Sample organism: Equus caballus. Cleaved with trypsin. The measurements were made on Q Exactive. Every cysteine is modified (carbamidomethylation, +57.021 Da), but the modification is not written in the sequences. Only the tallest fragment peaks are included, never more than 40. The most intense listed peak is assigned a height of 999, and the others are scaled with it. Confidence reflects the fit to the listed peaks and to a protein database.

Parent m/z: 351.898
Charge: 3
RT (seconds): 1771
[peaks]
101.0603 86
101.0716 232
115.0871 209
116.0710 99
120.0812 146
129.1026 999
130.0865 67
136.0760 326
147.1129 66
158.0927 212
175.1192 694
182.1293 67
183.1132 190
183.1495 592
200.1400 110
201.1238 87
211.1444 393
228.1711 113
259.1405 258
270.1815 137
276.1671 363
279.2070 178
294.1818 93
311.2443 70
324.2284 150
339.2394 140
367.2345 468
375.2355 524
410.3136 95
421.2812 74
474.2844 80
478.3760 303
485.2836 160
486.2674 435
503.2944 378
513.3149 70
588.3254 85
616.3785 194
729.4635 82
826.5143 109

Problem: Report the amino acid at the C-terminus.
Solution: The residue is arginine (R).

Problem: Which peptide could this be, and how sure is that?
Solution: VKPLLQVTR
ID confidence: 0.98

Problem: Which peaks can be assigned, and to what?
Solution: {"imm(Q)": 101.0716, "y1-NH3+": 158.0927, "y1+": 175.1192, "internal VT-H2O": 183.1132, "internal VT": 201.1238, "b2-NH3+": 211.1444, "b2+": 228.1711, "y2-NH3+": 259.1405, "y2+": 276.1671, "internal PLL": 324.2284, "internal KPL": 339.2394, "y3+": 375.2355, "b4-NH3+": 421.2812, "y4-H2O+": 485.2836, "y4-NH3+": 486.2674, "y4+": 503.2944, "y5+": 616.3785, "y6+": 729.4635, "y7+": 826.5143}